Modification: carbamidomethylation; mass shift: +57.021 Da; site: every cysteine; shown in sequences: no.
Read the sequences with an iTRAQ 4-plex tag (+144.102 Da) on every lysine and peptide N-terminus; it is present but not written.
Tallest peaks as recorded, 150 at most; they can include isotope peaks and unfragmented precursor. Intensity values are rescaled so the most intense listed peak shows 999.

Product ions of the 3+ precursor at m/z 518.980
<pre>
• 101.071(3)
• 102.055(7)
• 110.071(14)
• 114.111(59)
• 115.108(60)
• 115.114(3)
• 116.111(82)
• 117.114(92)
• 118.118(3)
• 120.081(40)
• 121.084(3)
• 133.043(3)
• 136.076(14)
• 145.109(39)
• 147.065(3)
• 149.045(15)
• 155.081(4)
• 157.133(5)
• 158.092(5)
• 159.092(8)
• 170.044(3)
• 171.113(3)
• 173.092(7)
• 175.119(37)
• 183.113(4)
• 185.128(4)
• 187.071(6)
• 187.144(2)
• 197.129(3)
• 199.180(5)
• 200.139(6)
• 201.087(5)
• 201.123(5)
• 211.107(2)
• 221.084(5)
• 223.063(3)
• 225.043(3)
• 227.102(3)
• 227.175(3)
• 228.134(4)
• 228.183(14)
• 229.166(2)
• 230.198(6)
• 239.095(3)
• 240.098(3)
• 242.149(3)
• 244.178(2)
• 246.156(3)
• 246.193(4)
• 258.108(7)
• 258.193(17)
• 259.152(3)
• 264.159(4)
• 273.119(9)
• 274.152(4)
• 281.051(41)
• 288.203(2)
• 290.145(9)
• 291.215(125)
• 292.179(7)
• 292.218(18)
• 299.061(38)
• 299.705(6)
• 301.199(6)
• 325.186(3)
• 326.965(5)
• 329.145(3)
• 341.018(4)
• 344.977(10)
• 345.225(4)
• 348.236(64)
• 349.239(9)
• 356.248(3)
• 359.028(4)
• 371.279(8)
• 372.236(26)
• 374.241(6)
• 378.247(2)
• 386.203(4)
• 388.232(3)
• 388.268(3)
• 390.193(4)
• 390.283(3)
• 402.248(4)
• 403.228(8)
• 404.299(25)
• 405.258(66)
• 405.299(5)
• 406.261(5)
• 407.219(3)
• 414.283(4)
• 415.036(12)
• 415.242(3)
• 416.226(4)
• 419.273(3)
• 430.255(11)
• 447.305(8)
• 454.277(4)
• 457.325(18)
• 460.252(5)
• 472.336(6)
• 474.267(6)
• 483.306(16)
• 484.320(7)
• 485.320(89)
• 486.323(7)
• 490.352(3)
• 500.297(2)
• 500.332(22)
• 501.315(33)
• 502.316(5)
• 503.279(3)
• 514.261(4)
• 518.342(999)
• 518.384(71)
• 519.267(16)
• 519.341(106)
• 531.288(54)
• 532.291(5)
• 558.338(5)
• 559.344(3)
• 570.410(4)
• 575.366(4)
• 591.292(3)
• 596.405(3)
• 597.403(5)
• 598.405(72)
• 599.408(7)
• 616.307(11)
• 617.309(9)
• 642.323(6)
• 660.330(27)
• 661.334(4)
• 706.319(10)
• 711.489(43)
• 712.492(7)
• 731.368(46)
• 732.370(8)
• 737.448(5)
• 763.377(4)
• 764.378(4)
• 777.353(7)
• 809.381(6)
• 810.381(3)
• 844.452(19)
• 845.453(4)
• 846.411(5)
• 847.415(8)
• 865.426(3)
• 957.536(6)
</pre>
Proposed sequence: LNIIIIAEGAIDR 99%
Molecular formula: C67[13C]3H123N18[15N]O20; Share of listed intensity explained: 30%; Bond coverage: 12 of 12; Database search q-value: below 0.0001
Fragment ions:
102.06,Imm-E
114.11,reporter
115.11,reporter
115.11,reporter
116.11,reporter
117.11,reporter
118.12,reporter 13C
145.11,intact tag
158.09,y1-NH3
175.12,y1
230.20,a1
240.10,internal AEG-H2O
242.15,internal GAI
258.11,internal AEG
258.19,b1
273.12,y2-NH3
290.15,y2
329.15,internal AEGA
372.24,b2
386.20,y3-NH3
403.23,y3
457.33,a3
474.27,y4
485.32,b3
486.32,b3 13C
514.26,y5-NH3
531.29,y5
532.29,y5 13C
570.41,a4
598.41,b4
599.41,b4 13C
642.32,y6-H2O
660.33,y6
661.33,y6 13C
711.49,b5
712.49,b5 13C
731.37,y7
732.37,y7 13C
844.45,y8
845.45,y8 13C
957.54,y9

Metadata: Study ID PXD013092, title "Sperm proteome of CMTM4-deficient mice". The sample originates from Mus musculus. The sample: material: sperm; itraq mix: Cmtm4 knockout and wild type. The digesting enzyme was trypsin. These spectra were measured on Q Exactive.